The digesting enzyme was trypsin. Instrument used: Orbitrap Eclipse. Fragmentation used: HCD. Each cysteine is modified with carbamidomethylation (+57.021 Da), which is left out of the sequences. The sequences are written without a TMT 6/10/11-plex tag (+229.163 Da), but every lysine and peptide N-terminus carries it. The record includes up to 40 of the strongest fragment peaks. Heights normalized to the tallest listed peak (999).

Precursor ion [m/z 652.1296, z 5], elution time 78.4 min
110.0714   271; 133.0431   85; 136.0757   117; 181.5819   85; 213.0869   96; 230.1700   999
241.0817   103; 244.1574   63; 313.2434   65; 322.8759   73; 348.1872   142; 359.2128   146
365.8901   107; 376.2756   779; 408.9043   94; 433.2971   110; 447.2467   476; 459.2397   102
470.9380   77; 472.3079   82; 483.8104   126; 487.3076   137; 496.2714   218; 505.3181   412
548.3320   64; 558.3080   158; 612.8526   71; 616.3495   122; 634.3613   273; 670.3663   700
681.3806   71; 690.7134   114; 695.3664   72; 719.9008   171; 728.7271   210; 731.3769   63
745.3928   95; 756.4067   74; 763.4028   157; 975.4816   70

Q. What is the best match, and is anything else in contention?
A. EHLKEEDVCNKNT[Phospho]EEEEK [99%]

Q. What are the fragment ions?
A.
mz,ion
376.2756,y1
505.3181,y2
634.3613,y3
763.4028,y4
359.2128,b1
496.2714,b2
483.8104,b4 2+
322.8759,b4 3+
548.3320,b5 2+
365.8901,b5 3+
612.8526,b6 2+
408.9043,b6 3+
670.3663,b7 2+
447.2467,b7 3+
719.9008,b8 2+
690.7134,b11 3+
728.7271,b12 3+
487.3076,y2-H2O
244.1574,y2-H2O 2+
616.3495,y3-H2O
745.3928,y4-H2O
975.4816,y6-H3PO4
472.3079,NK internal
731.3769,KEED internal
110.0714,imm. H
133.0431,imm. C(cam)
230.1700,cleaved tag

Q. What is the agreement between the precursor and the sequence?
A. The m/z should be 652.1301 in theory, so the error is -0.8 ppm.

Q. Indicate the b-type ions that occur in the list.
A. b1, b2, b4, b5, b6, b7, b8, b11 and b12.

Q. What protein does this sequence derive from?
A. AP2/ERF domain-containing protein PFD0985w (PFD0985w, Q8I1N6), residues 731 to 748.